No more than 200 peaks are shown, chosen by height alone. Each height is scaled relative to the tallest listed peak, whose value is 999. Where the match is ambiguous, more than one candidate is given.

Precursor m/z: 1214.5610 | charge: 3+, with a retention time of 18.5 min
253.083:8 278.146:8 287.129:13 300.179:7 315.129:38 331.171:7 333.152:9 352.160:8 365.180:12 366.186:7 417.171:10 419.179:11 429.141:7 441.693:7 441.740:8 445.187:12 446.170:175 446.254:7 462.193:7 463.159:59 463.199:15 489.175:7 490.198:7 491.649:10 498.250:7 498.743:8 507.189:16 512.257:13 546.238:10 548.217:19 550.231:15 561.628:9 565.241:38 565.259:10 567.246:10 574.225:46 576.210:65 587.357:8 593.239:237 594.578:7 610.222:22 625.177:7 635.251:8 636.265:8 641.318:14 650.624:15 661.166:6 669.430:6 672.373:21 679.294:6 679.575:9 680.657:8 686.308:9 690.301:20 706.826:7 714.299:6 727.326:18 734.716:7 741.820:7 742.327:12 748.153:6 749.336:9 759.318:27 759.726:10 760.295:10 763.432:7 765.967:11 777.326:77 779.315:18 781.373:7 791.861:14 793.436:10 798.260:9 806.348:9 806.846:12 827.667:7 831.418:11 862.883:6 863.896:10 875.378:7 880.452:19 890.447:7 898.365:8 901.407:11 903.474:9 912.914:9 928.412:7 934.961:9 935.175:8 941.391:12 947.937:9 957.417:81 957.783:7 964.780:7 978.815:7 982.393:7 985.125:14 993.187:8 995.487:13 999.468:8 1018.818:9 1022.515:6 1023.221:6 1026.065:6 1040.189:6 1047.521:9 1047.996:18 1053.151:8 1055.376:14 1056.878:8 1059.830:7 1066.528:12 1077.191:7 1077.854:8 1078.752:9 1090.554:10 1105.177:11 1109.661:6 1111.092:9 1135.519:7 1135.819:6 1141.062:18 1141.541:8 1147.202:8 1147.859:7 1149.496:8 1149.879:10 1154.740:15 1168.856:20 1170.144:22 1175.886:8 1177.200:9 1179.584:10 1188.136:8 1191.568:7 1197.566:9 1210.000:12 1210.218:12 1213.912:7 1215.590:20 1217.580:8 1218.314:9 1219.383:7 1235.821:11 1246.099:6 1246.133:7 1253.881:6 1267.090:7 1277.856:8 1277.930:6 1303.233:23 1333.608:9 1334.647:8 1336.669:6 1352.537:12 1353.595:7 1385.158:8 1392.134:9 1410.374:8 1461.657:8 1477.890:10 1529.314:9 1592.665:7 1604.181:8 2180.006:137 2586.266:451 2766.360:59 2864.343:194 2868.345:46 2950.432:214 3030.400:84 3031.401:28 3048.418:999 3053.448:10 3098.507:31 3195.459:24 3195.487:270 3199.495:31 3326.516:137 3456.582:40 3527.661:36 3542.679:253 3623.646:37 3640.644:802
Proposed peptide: NAEMFPSPT(+79.97)PPLVSPTAVIEEENDDSVREFSR via the M+1 peak (very likely)
Molecular formula: C154H239N40O58PS | Calculated mass: 3639.6440 Da | Share of listed intensity explained: 70% | Protein's organism: Saccharomyces cerevisiae
Interpreted peaks:
y6 793.436
y7 880.452
y8 995.487
y8^2 498.250
y11 1353.595
y12^2 741.820
y13^2 806.348
y14^2 862.883
y16^2 947.937
y19 2180.006
y23 2586.266
y25 2864.343
y27 3048.418
y28 3195.487
y29 3326.516
b3 315.129
b4 446.170
b5 593.239
b6 690.301
b7 777.326
b9 1055.376
b13 1461.657
y25-H3PO4 2766.360
y27-H3PO4 2950.432
y27-H2O 3030.400
b4-NH3 429.141
b5-NH3 576.210
b7-H2O 759.318
b7-NH3 760.295
b9-H3PO4 957.417
a5 565.241
precursor 3640.644
int(PSPT(+79.97)) 463.159
int(MFPS) 463.199
y12^2+i 742.327
y13^2+i 806.846
y27-H2O+i 3031.401

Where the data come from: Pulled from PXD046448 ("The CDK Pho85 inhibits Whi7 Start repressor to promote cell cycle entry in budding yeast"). The origin of the sample is Saccharomyces cerevisiae. Anti-HA immunoprecipitation of Whi7-HA, SP3 cleanup, trypsin digestion, TiO2 phosphopeptide enrichment, Evosep One LC, timsTOF Flex ddaPASEF positive mode. Sample details: genotype: pho85 deletion; method: TiO2 phospho enrichment, timsTOF Flex ddaPASEF. Enzyme: trypsin.